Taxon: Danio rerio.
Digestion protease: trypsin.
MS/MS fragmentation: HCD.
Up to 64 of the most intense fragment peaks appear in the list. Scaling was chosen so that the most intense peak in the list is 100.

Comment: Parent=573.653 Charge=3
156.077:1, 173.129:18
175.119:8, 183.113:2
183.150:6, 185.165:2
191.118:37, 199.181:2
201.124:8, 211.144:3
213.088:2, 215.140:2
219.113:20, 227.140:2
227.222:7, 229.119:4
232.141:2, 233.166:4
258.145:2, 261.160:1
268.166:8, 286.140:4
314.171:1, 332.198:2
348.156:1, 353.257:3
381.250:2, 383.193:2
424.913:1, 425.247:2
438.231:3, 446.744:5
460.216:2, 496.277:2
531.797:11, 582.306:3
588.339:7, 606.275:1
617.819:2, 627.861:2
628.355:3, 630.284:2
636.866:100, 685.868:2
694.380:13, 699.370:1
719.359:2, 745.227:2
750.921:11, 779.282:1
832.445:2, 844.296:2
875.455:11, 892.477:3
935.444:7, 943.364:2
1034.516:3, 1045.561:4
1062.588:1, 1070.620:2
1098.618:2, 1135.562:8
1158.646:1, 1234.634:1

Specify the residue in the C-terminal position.
That is arginine (R).

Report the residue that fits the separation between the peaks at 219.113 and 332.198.
Measured gap 113.085 versus residue mass 113.084: a match to leucine or isoleucine (L/I).

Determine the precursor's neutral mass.
The m/z less the proton mass (1.00728), all multiplied by 3, is 1717.937 Da.

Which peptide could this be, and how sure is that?
AFIDPLGLPGRPFYR (0.99)

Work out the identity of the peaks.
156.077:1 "n/a", 173.129:18 "n/a"
175.119:8 "y_1", 183.113:2 "n/a"
183.150:6 "internal-PL-CO", 185.165:2 "n/a"
191.118:37 "a_2", 199.181:2 "n/a"
201.124:8 "internal-ID-CO", 211.144:3 "internal-PL"
213.088:2 "internal-DP", 215.140:2 "n/a"
219.113:20 "b_2", 227.140:2 "n/a"
227.222:7 "n/a", 229.119:4 "internal-ID"
232.141:2 "n/a", 233.166:4 "internal-FI-CO"
258.145:2 "n/a", 261.160:1 "internal-FI"
268.166:8 "internal-PLG", 286.140:4 "n/a"
314.171:1 "n/a", 332.198:2 "b_3"
348.156:1 "n/a", 353.257:3 "n/a"
381.250:2 "internal-PLGL", 383.193:2 "internal-DPLG"
424.913:1 "n/a", 425.247:2 "n/a"
438.231:3 "y_7-NH3^2", 446.744:5 "y_7^2"
460.216:2 "n/a", 496.277:2 "n/a"
531.797:11 "y_9^2", 582.306:3 "y_4"
588.339:7 "y_10^2", 606.275:1 "n/a"
617.819:2 "n/a", 627.861:2 "n/a"
628.355:3 "y_11-NH3^2", 630.284:2 "n/a"
636.866:100 "y_11^2", 685.868:2 "y_12-NH3^2"
694.380:13 "y_12^2", 699.370:1 "n/a"
719.359:2 "n/a", 745.227:2 "n/a"
750.921:11 "y_13^2", 779.282:1 "n/a"
832.445:2 "n/a", 844.296:2 "n/a"
875.455:11 "y_7-NH3", 892.477:3 "y_7"
935.444:7 "n/a", 943.364:2 "n/a"
1034.516:3 "n/a", 1045.561:4 "y_9-NH3"
1062.588:1 "y_9", 1070.620:2 "n/a"
1098.618:2 "n/a", 1135.562:8 "n/a"
1158.646:1 "y_10-NH3", 1234.634:1 "n/a"

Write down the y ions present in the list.
y1, y4, y7, y9, y10, y11, y12 and y13.